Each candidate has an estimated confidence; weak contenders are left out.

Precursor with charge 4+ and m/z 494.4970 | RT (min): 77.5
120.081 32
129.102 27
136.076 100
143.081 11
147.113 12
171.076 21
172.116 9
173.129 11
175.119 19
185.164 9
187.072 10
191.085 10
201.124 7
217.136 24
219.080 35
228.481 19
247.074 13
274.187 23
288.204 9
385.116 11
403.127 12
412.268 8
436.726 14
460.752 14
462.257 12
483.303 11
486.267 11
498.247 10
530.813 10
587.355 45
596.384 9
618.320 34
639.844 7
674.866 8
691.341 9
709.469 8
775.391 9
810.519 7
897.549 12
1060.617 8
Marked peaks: 136.076 is immonium Y | 219.080 is a2 | 129.102 is y1-H2O | 247.074 is b2 | 897.549 is y8 | 403.127 is b4-H2O | 147.113 is y1 | 483.303 is y4 | 530.813 is y9++ | 596.384 is y5 | 412.268 is y3 | 709.469 is y6 | 1060.617 is y9 | 810.519 is y7 | 639.844 is y11++
Match: DMSSIYSMYSTLLAHKK - confident
Modifications: none
Elemental formula: C87H139N21O27S2
Precursor error: -0.1 ppm
Share of listed intensity explained: 42%
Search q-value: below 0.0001
From protein: Small subunit processome component 20 homolog (UTP20, O75691)
Observed mass: 1973.959 Da
Order not fixed by the main ion series: D1-M2, S3-Y6, S7-M8, H15-K16

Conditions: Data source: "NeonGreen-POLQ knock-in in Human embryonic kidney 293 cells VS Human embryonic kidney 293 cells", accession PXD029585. Sample species: Homo sapiens. Sample details: strain: HEK-293T; material: nuclear extract; extract: mNeonGreen-Trap immunoprecipitation. Protein digestion was performed with trypsin. MS/MS on Orbitrap Exploris 480, fragmentation by HCD.